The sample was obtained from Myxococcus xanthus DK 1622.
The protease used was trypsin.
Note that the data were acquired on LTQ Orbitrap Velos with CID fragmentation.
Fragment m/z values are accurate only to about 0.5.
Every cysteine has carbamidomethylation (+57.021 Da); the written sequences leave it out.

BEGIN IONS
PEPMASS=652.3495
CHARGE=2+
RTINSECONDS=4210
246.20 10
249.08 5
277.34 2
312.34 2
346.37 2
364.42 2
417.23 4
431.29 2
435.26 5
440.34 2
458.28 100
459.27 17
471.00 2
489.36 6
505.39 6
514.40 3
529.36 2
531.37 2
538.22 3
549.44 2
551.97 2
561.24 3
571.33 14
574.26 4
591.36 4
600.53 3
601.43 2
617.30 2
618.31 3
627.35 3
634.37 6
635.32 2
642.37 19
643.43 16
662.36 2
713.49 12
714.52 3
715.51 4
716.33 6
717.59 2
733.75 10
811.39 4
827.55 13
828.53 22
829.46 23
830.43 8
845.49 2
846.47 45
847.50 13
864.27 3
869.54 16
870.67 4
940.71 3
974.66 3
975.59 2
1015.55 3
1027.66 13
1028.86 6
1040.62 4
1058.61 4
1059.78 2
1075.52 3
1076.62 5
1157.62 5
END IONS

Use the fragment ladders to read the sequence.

Converting the precursor at m/z 652.3495 (2+) to neutral mass gives 1302.684 Da.

The y ladder begins at 19.018 (water plus a proton) and is read from the C-terminus:
y2 246.20: +227.18 = a gap that may be A + R, or K/Q + V, or L/I + N (this step gives no order)
y4 458.28: +212.08 = a gap that may be D + P, or L/I + V (this step gives no order)
y5 571.33: +113.05 = L/I
y6 642.37: +71.04 = A
y7 713.49: +71.12 = A
y8 827.55: +114.06 = N
y9 974.66: +147.11 = F
y10 1075.52: +100.86 = T
Intact peptide (MH+) less the final y ion: 228.17 = a gap that may be D + L/I, or E + V, or M + P, or N + N (this step gives no order)

Series: b; read from: N-terminus; start: a proton (1.007):
b ion 591.36: +590.35 = an unread stretch
b ion 662.36: +71.00 = A
b ion 846.47: +184.11 = a gap that may be A + L/I, or P + S (this step gives no order)
b ion 1157.62: +311.15 = an unread stretch
Going from the last b ion to the whole peptide (MH+ minus water): 128.06 = K/Q

Between the cleavages of b 1157.62 and y 246.20, by the precursor mass: 99.12 = V

Combined: [228.17]TFNAAL[212.08]V(K/Q). These steps give only the mass of each gap. L = Leu or Ile.

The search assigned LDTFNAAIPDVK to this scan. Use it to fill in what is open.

- LD: calculated 228.111, observed 228.17
- PD: calculated 212.080, observed 212.08
Its calculated mass is 1302.682 Da, and the precursor gives 1302.684.

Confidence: 0.99
Peak identities: y4+ = 458.28, b8+ = 846.47, b8-NH3+ = 829.46, b8-H2O+ = 828.53, y6+ = 642.37, y5+ = 571.33, y8+ = 827.55, b8+ M+1 = 847.50, y7+ = 713.49, y2+ = 246.20, b8-NH3+ M+1 = 830.43, a6+ = 634.37, b7-NH3+ = 716.33, b11+ = 1157.62, b5+ = 591.36, b5-NH3+ = 574.26, b10-H2O+ = 1040.62, y10+ = 1075.52, y9+ = 974.66, y7+ M+1 = 714.52, b6+ = 662.36, y9+ M+1 = 975.59, y4-H2O+ = 440.34